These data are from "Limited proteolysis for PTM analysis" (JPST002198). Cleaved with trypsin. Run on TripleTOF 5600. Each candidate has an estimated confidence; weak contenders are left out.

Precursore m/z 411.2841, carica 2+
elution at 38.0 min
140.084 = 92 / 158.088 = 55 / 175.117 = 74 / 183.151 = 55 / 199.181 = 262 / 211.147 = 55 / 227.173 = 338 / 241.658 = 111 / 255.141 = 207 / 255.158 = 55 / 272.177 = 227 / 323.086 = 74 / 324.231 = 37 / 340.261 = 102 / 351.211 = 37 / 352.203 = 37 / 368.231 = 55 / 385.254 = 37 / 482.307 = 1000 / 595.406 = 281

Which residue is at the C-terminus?
Arginine, symbol R.

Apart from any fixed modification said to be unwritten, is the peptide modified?
None.

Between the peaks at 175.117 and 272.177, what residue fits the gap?
The gap is 97.060, which matches proline (P), residue mass 97.053.

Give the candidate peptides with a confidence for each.
LLLPIPR
Certainty: 99%

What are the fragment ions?
- 175.117: y1
- 272.177: y2
- 385.254: y3
- 482.307: y4
- 241.658: y4 2+
- 227.173: b2
- 340.261: b3
- 255.141: y2-NH3
- 368.231: y3-NH3
- 199.181: a2

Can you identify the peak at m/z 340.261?
It is b3 at m/z 340.261: the first 3 residues (LLL), charge 1+.